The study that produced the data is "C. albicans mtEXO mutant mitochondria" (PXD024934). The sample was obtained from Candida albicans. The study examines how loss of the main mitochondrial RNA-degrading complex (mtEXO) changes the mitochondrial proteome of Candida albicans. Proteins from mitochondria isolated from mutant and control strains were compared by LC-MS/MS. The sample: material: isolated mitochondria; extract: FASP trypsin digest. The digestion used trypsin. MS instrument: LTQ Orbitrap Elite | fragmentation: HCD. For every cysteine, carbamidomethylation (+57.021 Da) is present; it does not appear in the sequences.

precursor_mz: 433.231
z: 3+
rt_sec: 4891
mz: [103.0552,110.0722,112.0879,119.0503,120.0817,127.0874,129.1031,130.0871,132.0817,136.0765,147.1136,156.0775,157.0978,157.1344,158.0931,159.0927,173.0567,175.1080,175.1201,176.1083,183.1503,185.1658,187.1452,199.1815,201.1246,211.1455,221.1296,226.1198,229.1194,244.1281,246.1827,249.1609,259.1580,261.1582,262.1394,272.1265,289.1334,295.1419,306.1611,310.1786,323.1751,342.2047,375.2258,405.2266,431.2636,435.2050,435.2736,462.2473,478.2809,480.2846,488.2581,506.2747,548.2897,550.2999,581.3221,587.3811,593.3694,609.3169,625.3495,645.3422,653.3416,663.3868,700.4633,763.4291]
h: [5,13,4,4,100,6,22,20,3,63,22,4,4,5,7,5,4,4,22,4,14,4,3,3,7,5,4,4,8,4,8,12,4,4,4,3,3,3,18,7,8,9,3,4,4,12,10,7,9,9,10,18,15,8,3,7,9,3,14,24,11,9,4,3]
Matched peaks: 175.12 y1; 306.16 y2; 435.21 y3; 548.29 y4; 645.34 y5; 323.18 y5 2+; 405.23 b3; 506.27 b4; 653.34 b5; 158.09 y1-NH3; 289.13 y2-NH3; 478.28 a4; 625.35 a5; 112.09 imm. R-NH3; 120.08 imm. F
Peptide call: RFTTFPIEMR 99%
Modifications: none | Calculated mass: 1296.6649 Da | Share of listed intensity explained: 41% | Bond coverage: 7 of 9 | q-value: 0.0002 | Source protein: Large ribosomal subunit protein mL40 (CAALFM_C108520CA, Q59QC1) | Measured neutral mass: 1296.671 Da | Order taken from the database: R1-T3